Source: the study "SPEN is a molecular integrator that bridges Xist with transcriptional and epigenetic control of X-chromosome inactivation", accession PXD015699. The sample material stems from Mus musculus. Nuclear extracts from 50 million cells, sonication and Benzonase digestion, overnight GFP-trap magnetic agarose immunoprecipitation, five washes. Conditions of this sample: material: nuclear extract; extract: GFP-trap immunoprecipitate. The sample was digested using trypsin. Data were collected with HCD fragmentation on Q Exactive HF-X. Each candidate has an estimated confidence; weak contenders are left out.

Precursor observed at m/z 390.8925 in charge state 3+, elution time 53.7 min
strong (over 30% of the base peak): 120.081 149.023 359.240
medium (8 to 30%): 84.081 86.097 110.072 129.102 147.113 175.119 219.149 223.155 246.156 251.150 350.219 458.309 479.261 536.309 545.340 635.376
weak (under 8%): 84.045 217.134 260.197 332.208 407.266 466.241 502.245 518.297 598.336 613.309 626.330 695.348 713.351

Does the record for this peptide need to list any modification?
No modification to report.

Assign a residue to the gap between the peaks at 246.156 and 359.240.
The gap amounts to 113.084; the matching residue is leucine or isoleucine (L/I) at residue mass 113.084.

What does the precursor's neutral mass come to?
1169.656 Da, which is the difference m/z − 1.00728 multiplied by 3.

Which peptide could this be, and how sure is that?
HLVEFSVLAR
Certainty: 99%

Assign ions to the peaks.
84.05 (imm. E-H2O), 86.10 (imm. L/I), 110.07 (imm. H), 120.08 (imm. F), 175.12 (y1), 223.16 (a2), 246.16 (y2), 251.15 (b2), 332.21 (b3-H2O), 350.22 (b3), 359.24 (y3), 458.31 (y4), 479.26 (b4), 545.34 (y5), 598.34 (a5), 626.33 (b5), 695.35 (b6-H2O)